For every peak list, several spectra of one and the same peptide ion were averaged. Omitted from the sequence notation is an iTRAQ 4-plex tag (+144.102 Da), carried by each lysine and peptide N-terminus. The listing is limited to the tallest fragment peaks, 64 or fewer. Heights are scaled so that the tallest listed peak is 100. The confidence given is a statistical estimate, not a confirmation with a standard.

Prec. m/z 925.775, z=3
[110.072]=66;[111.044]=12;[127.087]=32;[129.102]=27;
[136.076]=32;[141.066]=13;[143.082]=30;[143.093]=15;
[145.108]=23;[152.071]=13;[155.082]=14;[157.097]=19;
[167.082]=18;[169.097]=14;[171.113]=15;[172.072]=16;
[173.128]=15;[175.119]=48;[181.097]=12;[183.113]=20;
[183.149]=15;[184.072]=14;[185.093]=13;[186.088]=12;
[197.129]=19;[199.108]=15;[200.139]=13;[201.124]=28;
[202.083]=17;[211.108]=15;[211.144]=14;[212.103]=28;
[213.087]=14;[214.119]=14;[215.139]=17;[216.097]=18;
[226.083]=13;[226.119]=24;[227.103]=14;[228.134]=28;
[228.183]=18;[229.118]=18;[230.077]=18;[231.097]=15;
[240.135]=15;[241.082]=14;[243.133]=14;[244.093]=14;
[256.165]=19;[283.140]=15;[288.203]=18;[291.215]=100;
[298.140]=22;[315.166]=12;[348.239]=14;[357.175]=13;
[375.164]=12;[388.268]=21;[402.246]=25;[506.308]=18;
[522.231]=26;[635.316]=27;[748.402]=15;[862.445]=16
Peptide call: DDFLLNLEENEENSFLEYEIR
Estimated confidence: 90%
Mods: only the fixed ones | Calculated monoisotopic mass: 2774.3045 Da | Matched intensity: 17% | Backbone bonds with an ion: 7 of 20 | Source protein: Protein PFC0760c (PFC0760c, O77384) | Residues: 1574-1594 | Organism: Plasmodium falciparum
Annotated peaks:
175.119: y1
288.203: y2
375.164: b2
522.231: b3
635.316: b4
748.402: b5
862.445: b6
136.076: Imm-Y
145.108: cleaved tag

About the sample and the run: Organism of origin: Plasmodium falciparum. The method of fragmentation was HCD.